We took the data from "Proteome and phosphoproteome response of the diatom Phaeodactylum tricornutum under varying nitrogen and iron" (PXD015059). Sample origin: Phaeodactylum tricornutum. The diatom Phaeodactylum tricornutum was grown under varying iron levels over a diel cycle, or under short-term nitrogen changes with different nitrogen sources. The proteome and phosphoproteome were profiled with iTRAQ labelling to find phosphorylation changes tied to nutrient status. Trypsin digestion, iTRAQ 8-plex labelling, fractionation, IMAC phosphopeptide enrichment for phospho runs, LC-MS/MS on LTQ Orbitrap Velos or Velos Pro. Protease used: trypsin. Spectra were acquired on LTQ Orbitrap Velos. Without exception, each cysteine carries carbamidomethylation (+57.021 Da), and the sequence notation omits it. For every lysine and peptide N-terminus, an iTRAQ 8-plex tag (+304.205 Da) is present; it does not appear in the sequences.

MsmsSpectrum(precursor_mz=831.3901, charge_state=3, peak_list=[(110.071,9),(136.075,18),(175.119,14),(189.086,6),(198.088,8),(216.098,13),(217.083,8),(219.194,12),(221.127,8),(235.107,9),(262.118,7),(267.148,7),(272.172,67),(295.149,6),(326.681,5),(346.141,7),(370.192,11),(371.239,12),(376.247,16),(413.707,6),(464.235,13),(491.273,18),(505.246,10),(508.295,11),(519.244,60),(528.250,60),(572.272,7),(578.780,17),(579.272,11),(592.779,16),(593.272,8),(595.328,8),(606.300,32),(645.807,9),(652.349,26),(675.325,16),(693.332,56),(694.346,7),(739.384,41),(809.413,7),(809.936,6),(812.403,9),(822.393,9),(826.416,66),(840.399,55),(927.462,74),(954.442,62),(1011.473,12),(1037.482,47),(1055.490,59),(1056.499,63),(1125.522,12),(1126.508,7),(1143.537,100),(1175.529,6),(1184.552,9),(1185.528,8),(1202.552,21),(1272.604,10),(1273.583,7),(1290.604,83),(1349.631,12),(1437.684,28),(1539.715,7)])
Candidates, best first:
  ADDSFNTFFSETSSGSHVPR	very high
PTMs: only the fixed ones
Chemical formula: C101[13C]7H158N29[15N]O38
Error: -3.0 ppm
Matched intensity: 80%
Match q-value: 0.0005
Measured neutral mass: 2491.148 Da
Order not shown by the fragments: none
Ions assigned: 175.119 (y1) | 272.172 (y2) | 371.239 (y3) | 508.295 (y4) | 595.328 (y5) | 652.349 (y6) | 326.681 (y6²⁺) | 739.384 (y7) | 370.192 (y7²⁺) | 826.416 (y8) | 413.707 (y8²⁺) | 927.462 (y9) | 464.235 (y9²⁺) | 1056.499 (y10) | 1143.537 (y11) | 572.272 (y11²⁺) | 1290.604 (y12) | 645.807 (y12²⁺) | 1437.684 (y13) | 376.247 (b1) | 491.273 (b2) | 606.300 (b3) | 693.332 (b4) | 840.399 (b5) | 954.442 (b6) | 1055.490 (b7) | 1202.552 (b8) | 1349.631 (b9) | 1125.522 (y11-H2O) | 1126.508 (y11-NH3) | 1272.604 (y12-H2O) | 1273.583 (y12-NH3) | 675.325 (b4-H2O) | 822.393 (b5-H2O) | 1037.482 (b7-H2O) | 1184.552 (b8-H2O) | 1185.528 (b8-NH3) | 812.403 (a5) | 189.086 (int TS) | 198.088 (int NT-H2O) | 216.098 (int NT) | 217.083 (int SE) | 235.107 (int SF) | 262.118 (int FN) | 110.071 (immonium H)